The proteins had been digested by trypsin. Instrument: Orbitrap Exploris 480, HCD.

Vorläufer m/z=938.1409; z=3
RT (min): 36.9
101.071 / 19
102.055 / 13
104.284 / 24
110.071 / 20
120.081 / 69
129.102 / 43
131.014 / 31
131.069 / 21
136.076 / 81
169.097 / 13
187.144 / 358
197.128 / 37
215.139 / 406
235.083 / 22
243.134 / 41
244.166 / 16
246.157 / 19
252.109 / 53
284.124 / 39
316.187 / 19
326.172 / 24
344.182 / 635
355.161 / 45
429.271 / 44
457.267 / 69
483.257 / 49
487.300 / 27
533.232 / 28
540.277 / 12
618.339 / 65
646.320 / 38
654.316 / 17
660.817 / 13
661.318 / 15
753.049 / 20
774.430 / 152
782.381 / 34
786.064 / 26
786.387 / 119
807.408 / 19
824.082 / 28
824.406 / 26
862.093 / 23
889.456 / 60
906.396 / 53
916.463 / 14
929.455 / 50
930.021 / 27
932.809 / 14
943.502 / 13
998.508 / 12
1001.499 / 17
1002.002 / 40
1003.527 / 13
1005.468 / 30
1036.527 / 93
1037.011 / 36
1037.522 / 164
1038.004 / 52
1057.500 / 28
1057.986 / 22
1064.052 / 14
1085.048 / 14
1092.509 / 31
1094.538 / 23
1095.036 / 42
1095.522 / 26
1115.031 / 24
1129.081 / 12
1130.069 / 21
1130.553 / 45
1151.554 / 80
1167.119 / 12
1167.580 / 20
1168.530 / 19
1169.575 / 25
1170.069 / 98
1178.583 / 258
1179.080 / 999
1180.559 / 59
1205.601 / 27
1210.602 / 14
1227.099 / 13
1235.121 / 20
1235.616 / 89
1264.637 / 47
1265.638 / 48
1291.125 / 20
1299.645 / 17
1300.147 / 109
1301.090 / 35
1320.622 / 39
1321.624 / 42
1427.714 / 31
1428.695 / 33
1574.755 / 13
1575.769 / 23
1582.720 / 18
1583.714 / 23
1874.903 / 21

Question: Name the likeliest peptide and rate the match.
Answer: TLEIPADAKGNQFYLDFDGVMSRPK - confident, 99%

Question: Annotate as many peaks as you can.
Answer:
imm. Q 101.071
imm. E 102.055
imm. F 120.081
y1-H2O 129.102
imm. Y 136.076
PA internal 169.097
a2 187.144
b2-H2O 197.128
b2 215.139
LE internal 243.134
y2 244.166
PAD internal 284.124
a3 316.187
b3-H2O 326.172
b3 344.182
PADA internal 355.161
a4 429.271
b4 457.267
PADAK internal 483.257
y4 487.300
PADAKG internal 540.277
y5 618.339
y7 774.430
y8 889.456
y17^2 1001.499
y17^2 13C 1002.002
y9 1036.527
y18^2 1037.011
y19^2 1094.538
y19^2 13C 1095.036
y10 1151.554
y21-H2O^2 1169.575
y21-NH3^2 1170.069
y21^2 1178.583
y22^2 1235.121
y11 1264.637
y11 13C 1265.638
y23-NH3^2 1291.125
y23^2 1299.645
y12 1427.714
y13 1574.755
y13 13C 1575.769

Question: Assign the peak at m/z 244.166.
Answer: Ion: y2. m/z: 244.166. Corresponds to the last 2 residues (PK), charge 1+.

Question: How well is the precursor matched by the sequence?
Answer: By calculation the m/z is 938.1373, which means an error of +3.8 ppm.